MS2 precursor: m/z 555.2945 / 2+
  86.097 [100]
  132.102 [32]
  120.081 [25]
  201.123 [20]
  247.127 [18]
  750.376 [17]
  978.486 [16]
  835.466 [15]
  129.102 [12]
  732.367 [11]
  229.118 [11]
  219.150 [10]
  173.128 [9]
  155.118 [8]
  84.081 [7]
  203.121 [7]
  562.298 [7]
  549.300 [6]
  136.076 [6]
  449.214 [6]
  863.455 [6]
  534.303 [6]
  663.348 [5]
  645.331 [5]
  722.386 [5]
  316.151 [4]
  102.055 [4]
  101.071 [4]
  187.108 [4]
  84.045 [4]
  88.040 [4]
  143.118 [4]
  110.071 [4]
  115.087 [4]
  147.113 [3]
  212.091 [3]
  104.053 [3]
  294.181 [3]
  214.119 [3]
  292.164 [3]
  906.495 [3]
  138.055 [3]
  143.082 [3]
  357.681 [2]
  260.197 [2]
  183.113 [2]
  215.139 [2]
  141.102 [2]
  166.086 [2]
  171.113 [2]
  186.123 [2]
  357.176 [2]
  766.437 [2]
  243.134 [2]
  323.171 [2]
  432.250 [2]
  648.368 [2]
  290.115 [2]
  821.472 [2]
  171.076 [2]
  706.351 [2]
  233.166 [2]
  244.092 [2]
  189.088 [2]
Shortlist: {"REYITSLDL": 0.99}
Modifications: none
Chemical formula: C49H80N12O17
Precursor error: -1.8 ppm
Bond coverage: 6 of 8
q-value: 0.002
From protein: Leucine-rich repeat serine/threonine-protein kinase 2 (LRRK2, Q5S007)
Location: 981-989
Residues whose order the peaks leave open: R1-Y3
Ions assigned:
  86.097 [100] = imm. L/I
  132.102 [32] = y1+
  120.081 [25] = n/a
  201.123 [20] = internal SL
  247.127 [18] = y2+
  750.376 [17] = b6+
  978.486 [16] = b8+
  835.466 [15] = a7+
  129.102 [12] = n/a
  732.367 [11] = b6-H2O+
  229.118 [11] = y2-H2O+
  219.150 [10] = n/a
  173.128 [9] = internal SL-CO
  155.118 [8] = n/a
  84.081 [7] = n/a
  203.121 [7] = n/a
  562.298 [7] = b4+
  549.300 [6] = n/a
  136.076 [6] = imm. Y
  449.214 [6] = b3+
  863.455 [6] = b7+
  534.303 [6] = a4+
  663.348 [5] = b5+
  645.331 [5] = b5-H2O+
  722.386 [5] = a6+
  316.151 [4] = internal SLD
  102.055 [4] = imm. E
  101.071 [4] = n/a
  187.108 [4] = n/a
  84.045 [4] = imm. E-H2O
  88.040 [4] = imm. D
  143.118 [4] = n/a
  110.071 [4] = n/a
  115.087 [4] = n/a
  147.113 [3] = n/a
  212.091 [3] = n/a
  104.053 [3] = n/a
  294.181 [3] = n/a
  214.119 [3] = n/a
  292.164 [3] = n/a
  906.495 [3] = n/a
  138.055 [3] = n/a
  143.082 [3] = n/a
  357.681 [2] = n/a
  260.197 [2] = n/a
  183.113 [2] = internal SL-H2O
  215.139 [2] = internal IT
  141.102 [2] = n/a
  166.086 [2] = n/a
  171.113 [2] = n/a
  186.123 [2] = n/a
  357.176 [2] = n/a
  766.437 [2] = n/a
  243.134 [2] = n/a
  323.171 [2] = b5-H2O++
  432.250 [2] = n/a
  648.368 [2] = n/a
  290.115 [2] = n/a
  821.472 [2] = n/a
  171.076 [2] = internal TS-H2O
  706.351 [2] = n/a
  233.166 [2] = n/a
  244.092 [2] = n/a
  189.088 [2] = internal TS

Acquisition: Sample origin: Homo sapiens. Sample details: material: kidney tumour tissue; clinical group: renal cell carcinoma; extract: HLA class I immunopeptides (W6/32 immunoprecipitation); fraction: 5. The analysis was done without digesting the sample with a protease. The data come from Q Exactive HF.